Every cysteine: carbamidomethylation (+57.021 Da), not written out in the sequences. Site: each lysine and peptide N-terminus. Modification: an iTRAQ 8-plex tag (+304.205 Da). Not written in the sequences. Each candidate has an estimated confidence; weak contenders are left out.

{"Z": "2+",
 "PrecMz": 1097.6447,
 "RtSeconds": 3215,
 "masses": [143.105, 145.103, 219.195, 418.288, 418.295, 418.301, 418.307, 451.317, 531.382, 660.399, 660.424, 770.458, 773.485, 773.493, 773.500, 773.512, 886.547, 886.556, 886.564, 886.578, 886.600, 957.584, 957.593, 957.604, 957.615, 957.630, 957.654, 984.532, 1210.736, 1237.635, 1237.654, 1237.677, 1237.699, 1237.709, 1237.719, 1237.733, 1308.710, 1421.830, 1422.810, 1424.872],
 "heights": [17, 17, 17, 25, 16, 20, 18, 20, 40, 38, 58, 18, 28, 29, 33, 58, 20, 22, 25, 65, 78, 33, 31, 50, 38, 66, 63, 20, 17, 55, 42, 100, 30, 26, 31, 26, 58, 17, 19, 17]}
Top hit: ILELLAPGVVDSMTK
Chance of being right: 0.99
Alternatives: nothing close
Modifications: only the fixed ones
Monoisotopic mass: 2193.2904 Da
Mass error: -7.1 ppm
Residues the ladder does not order: P7-V9, V10-D11, S12-T14
Peak identities: 451.317 -> y1; 984.532 -> y6; 1237.677 -> y9; 1308.710 -> y10; 418.295 -> b1; 531.382 -> b2; 660.424 -> b3; 773.512 -> b4; 886.600 -> b5; 957.630 -> b6; 1424.872 -> b11

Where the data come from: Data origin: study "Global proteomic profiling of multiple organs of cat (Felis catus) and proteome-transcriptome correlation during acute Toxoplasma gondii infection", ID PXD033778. organism=Felis catus. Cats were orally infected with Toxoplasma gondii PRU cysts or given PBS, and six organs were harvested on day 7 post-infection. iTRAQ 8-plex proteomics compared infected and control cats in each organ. The sample: time: 7 days post-infection. Digestion: trypsin. The instrument used was TripleTOF 5600.